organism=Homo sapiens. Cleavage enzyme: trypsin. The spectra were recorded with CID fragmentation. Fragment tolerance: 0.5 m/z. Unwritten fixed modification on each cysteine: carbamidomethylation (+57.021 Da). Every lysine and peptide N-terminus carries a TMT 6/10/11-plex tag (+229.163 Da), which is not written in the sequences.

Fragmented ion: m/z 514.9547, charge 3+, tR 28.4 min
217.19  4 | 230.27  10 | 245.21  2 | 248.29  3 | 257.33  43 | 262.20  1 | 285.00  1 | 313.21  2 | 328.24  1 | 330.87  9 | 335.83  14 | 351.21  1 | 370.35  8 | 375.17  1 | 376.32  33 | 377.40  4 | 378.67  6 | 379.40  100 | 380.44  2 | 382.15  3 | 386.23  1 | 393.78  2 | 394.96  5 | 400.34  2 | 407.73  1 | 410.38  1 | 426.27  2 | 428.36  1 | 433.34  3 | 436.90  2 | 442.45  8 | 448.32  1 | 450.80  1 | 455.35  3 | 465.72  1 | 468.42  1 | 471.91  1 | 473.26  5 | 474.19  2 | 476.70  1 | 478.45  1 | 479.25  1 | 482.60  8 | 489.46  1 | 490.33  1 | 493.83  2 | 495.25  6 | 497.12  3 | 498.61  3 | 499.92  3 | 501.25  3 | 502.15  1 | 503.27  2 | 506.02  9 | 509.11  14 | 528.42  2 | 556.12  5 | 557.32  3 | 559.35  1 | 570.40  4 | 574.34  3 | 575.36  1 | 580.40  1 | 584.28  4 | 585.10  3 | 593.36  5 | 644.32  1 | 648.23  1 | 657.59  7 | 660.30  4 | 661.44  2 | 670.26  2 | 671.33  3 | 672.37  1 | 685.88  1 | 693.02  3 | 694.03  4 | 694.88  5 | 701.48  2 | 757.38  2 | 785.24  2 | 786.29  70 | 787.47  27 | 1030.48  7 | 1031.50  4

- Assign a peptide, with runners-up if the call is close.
  PVMNDPFHK - 99%

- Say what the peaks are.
  379.40 y4^2, 786.29 b5, 257.33 y2^2, 376.32 y1, 787.47 b5 M+1, 509.11 precursor-H2O^3, 335.83 b4^2, 330.87 y3^2, 370.35 y4-H2O^2, 1030.48 b7, 495.25 y2-H2O, 377.40 y1 M+1, 1031.50 b7 M+1, 584.28 b8^2, 660.30 y3, 671.33 b4, 436.90 y5^2, 493.83 y6^2, 426.27 b2, 661.44 y3 M+1, 672.37 b4 M+1

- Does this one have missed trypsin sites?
  Zero.